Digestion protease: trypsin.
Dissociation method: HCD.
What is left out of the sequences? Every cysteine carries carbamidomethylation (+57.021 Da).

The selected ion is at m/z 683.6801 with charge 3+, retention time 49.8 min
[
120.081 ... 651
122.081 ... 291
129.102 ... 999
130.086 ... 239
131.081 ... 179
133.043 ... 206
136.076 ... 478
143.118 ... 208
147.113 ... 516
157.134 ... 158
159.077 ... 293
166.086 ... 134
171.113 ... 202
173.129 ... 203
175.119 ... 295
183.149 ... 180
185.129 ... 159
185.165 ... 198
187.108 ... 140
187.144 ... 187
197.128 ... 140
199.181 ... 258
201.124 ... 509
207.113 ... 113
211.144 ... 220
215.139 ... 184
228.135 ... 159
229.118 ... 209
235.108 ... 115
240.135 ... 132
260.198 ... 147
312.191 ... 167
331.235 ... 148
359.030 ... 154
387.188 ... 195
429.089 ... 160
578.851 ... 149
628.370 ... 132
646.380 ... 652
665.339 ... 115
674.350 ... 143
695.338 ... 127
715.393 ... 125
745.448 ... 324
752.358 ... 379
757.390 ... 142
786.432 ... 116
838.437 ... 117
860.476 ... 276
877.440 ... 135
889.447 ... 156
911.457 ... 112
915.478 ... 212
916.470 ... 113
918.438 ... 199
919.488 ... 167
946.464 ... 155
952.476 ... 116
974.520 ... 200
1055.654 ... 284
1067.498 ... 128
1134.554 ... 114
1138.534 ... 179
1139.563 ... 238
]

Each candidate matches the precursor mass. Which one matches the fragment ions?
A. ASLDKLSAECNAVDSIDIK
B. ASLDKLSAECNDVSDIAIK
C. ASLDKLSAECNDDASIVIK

B fits best. Matched b and y ions stand at 12 for A, 15 for B and 13 for C.

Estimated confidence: 0.99
Explained peaks: 129.102 (y1-H2O); 646.380 (y6); 147.113 (y1); 745.448 (y7); 159.077 (b2); 860.476 (y8); 130.086 (y1-NH3); 915.478 (b9); 133.043 (immonium C(cam)); 974.520 (y9); 387.188 (b4); 131.081 (a2); 889.447 (y16++); 331.235 (y3); 260.198 (y2); 628.370 (b6); 715.393 (b7); 786.432 (b8); 1134.554 (y10)